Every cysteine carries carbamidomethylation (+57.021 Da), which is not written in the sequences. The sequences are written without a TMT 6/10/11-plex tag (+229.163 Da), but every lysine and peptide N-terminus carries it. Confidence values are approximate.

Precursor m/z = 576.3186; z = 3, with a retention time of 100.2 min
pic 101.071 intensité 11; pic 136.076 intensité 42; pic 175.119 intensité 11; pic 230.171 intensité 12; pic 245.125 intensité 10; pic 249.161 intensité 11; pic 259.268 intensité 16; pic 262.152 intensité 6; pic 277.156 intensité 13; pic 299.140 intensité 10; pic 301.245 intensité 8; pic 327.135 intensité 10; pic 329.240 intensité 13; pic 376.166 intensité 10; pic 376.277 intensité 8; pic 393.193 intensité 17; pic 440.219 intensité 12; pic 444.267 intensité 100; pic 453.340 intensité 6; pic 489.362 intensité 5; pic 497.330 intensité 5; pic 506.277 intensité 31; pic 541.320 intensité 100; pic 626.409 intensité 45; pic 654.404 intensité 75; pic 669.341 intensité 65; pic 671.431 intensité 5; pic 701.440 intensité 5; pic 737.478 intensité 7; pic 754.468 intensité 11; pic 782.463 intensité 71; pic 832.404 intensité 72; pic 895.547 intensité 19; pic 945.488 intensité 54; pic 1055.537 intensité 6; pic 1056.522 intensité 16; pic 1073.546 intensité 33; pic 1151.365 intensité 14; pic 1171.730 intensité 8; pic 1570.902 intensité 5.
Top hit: VDPIQLYYLMSR
Assignment confidence: 99%
Mass error: +0.8 ppm | Intensity explained: 91% | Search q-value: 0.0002 | From protein: Iron-sulfur cluster assembly protein SufD (sufD, O32165)
Annotated peaks:
101.071 → imm Q
136.076 → imm Y
175.119 → y1
230.171 → intact tag
245.125 → y2-NH3
249.161 → internal-LY-CO
262.152 → y2
277.156 → internal-LY
299.140 → internal-YY-CO
301.245 → a1
327.135 → internal-YY
329.240 → b1
376.166 → y3-NH3
393.193 → y3
440.219 → internal-LYY
444.267 → b2
506.277 → y4
541.320 → b3
626.409 → a4
654.404 → b4
669.341 → y5
754.468 → a5
782.463 → b5
832.404 → y6
895.547 → b6
945.488 → y7
1055.537 → y8-H2O
1056.522 → y8-NH3
1073.546 → y8

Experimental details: Organism(s): Bacillus subtilis PY79. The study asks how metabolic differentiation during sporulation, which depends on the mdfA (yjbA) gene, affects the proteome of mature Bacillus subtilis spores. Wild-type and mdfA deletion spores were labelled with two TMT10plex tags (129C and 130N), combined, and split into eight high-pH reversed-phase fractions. Sample conditions: strain: PY79; material: mature spores; extract: high pH reversed-phase peptide fraction; fraction: 7. The proteins underwent trypsin digestion. MS used: Orbitrap Fusion.